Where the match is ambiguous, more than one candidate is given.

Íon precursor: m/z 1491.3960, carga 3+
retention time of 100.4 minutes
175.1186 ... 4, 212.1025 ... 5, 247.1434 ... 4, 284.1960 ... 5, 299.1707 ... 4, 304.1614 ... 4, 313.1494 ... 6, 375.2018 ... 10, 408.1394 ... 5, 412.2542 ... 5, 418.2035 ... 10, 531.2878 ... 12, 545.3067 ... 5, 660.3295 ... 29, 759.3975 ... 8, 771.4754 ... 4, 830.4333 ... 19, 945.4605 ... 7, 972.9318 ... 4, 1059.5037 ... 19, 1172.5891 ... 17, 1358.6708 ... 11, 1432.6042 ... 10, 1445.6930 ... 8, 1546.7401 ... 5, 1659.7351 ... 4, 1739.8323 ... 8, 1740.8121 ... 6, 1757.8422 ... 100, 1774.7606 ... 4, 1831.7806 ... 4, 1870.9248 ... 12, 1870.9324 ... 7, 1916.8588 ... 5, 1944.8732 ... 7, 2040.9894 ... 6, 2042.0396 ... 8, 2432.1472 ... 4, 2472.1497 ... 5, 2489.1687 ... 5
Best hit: YEDMNTGEEHLLNLDGIFVQIGLLPNTSWLNDAVELNER 0.99
Mods: none; Chemical formula: C197H303N51O66S; Share of listed intensity explained: 91%; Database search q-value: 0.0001; Order not fixed by the main ion series: Y1-D3, M4-L12, N13-L14, F18-I21, P25-N26
Peak labels: 175.1186: y1, 212.1025: int. PN, 247.1434: int. FV, 284.1960: int. IGL, 299.1707: int. QIG, 304.1614: y2, 313.1494: int. PNT, 375.2018: int. FVQ, 408.1394: b3, 412.2542: int. QIGL, 418.2035: y3, 531.2878: y4, 660.3295: y5, 759.3975: y6, 830.4333: y7, 945.4605: y8, 972.9318: b17++, 1059.5037: y9, 1172.5891: y10, 1358.6708: y11, 1432.6042: b12, 1445.6930: y12, 1546.7401: y13, 1659.7351: b14, 1739.8323: y15-H2O, 1740.8121: y15-NH3, 1757.8422: y15, 1774.7606: b15, 1831.7806: b16, 1870.9324: y16, 1916.8588: a17, 1944.8732: b17, 2432.1472: b21, 2472.1497: b22-NH3, 2489.1687: b22

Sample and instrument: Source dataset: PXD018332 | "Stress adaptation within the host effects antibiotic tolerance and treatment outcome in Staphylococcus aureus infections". Sample source (organism): Staphylococcus aureus. Sample details: extract: insoluble protein fraction, trypsin digest. Digestion enzyme: trypsin. Instrument used: Q Exactive.